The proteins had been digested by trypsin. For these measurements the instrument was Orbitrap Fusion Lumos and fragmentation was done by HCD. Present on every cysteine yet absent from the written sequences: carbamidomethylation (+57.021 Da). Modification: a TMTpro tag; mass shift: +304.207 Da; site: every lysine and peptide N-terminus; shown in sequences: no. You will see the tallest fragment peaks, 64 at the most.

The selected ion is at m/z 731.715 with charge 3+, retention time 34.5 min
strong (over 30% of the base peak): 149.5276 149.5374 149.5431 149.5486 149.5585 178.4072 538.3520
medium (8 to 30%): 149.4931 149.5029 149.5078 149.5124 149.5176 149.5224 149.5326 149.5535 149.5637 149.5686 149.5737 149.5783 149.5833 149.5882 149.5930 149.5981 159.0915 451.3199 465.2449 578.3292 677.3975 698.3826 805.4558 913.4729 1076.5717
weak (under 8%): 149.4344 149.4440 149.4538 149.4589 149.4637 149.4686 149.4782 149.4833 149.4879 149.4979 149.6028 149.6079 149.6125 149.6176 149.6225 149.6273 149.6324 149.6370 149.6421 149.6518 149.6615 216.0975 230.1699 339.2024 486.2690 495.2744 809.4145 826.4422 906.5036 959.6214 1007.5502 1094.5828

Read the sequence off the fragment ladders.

The precursor's neutral mass is 2192.123 Da, given m/z 731.715 and charge 3+.

In the y series, reading runs from the C-terminus and begins at water plus a proton (19.018):
y1 451.3199: +432.3021 = K(+304.21)
y2 538.3520: +87.0321 = S
y3 698.3826: +160.0306 = C(+57.02)
y4 826.4422: +128.0596 = Q
y5 913.4729: +87.0307 = S
Delta (MH+ - last y): 1279.66 = an unassigned stretch

From a start of one proton (1.007), the b ions read from the N-terminal end:
b1 465.2449: +464.2376 = C(+57.02) with the terminal +304.21
b2 578.3292: +113.0843 = L/I
b3 677.3975: +99.0683 = V
b4 805.4558: +128.0583 = Q
b5 906.5036: +101.0478 = T
b6 1007.5502: +101.0466 = T
b7 1094.5828: +87.0326 = S

Joining the ladders at b 1094.5828 and y 913.4729: 186.08 = W

The spectrum matches CIVQTTSWSQCSK, whose calculated mass is 2192.122 Da. Caveat: nothing in these steps tells L from I.

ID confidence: very high
Ion assignments: 159.0915 Imm-W; 451.3199 y1; 465.2449 b1; 538.3520 y2; 578.3292 b2; 677.3975 b3; 698.3826 y3; 805.4558 b4; 809.4145 y4-NH3; 826.4422 y4; 906.5036 b5; 913.4729 y5; 1007.5502 b6; 1076.5717 b7-H2O; 1094.5828 b7